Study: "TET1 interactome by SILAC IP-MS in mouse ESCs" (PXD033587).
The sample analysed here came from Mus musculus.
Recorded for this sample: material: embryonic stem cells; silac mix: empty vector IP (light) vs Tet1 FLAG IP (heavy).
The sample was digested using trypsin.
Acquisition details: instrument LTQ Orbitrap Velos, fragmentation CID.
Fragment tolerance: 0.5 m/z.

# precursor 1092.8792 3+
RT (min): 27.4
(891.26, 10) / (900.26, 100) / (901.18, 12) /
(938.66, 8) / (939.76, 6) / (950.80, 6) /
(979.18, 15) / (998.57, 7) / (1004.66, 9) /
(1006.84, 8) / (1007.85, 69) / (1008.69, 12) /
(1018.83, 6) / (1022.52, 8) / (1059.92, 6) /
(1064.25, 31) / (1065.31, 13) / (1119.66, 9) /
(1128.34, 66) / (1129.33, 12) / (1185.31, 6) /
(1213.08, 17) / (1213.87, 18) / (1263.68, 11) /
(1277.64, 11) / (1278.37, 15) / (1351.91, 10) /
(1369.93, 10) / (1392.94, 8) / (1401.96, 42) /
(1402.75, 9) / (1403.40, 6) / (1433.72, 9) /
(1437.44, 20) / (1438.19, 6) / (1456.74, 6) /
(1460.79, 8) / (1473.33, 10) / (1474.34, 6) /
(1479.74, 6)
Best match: FGQAATM(+15.99)EGIGAIGGTPPAFNR(+10.01)PAPGAEFAPNK(+8.01) (prob. 90%)
Mass error: +0.2 ppm
Protein match: Non-POU domain-containing octamer-binding protein (Nono, Q99K48)
Position in protein: 437-469
Species: Mus musculus
Explained peaks:
- 900.26: y17 2+
- 938.66: y9
- 939.76: y9 M+1
- 950.80: y18 2+
- 979.18: y19 2+
- 998.57: y20-H2O 2+
- 1007.85: y20 2+
- 1022.52: b10
- 1064.25: y21 2+
- 1128.34: y23 2+
- 1213.08: y25 2+
- 1263.68: b13
- 1277.64: y26 2+
- 1401.96: y28 2+
- 1437.44: y29 2+